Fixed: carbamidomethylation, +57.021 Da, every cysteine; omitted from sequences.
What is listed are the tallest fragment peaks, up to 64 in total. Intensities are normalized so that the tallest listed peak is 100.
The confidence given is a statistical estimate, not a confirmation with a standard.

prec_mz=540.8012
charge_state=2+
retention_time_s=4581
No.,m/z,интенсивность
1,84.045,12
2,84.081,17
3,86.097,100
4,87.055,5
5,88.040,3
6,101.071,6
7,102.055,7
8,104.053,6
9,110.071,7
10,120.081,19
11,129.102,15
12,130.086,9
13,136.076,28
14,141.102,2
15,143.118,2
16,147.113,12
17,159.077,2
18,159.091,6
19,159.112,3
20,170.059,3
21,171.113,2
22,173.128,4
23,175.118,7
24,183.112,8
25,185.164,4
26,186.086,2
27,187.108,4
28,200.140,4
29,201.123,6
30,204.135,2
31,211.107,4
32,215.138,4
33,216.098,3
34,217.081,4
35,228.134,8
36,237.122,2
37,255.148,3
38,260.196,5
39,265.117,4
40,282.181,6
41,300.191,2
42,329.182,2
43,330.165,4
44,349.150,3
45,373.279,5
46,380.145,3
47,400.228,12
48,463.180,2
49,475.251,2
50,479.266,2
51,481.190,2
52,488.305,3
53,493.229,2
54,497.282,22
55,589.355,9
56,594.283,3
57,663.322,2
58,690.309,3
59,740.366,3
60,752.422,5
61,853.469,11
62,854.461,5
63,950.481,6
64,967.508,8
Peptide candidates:
- INTYTN(deam)LIK (very high, 99%)
Mods: deamidation on N6
Formula: C49H81N11O16
Precursor error: +1.5 ppm
Matched intensity: 61%
Bond coverage: 8 of 8
Protein match: Oligomycin sensitivity conferral protein (MEDL_12134, A0A8S3QNZ0)
Protein's organism: Mytilus edulis
Order taken from the database: none
Peak labels:
- y_1, 147.113
- y_2, 260.196
- y_3, 373.279
- y_4, 488.305
- y_5, 589.355
- y_6, 752.422
- y_7, 853.469
- y_8, 967.508
- b_2, 228.134
- b_3, 329.182
- y_1-H2O, 129.102
- y_1-NH3, 130.086
- y_8-NH3, 950.481
- y_8-H2O++, 475.251
- b_2-NH3, 211.107
- b_6-H2O, 690.309
- a_2, 200.140
- NT internal, 216.098
- TN(deam) internal, 217.081
- TY-CO internal, 237.122
- TY internal, 265.117
- TN(deam)L internal, 330.165
- YTN(deam) internal, 380.145
- TYTN(deam) internal, 481.190
- YTN(deam)L internal, 493.229
- K-NH3 immonium, 84.081
- L/I immonium, 86.097
- N immonium, 87.055
- Y immonium, 136.076

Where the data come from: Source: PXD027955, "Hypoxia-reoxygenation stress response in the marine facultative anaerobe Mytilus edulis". The sample analysed here came from Mytilus edulis. Recorded for this sample: material: digestive gland mitochondria; extract: phosphoprotein enrichment; treatment: normoxic control. Proteins were cut into peptides with trypsin. What were the spectra measured on? Q Exactive.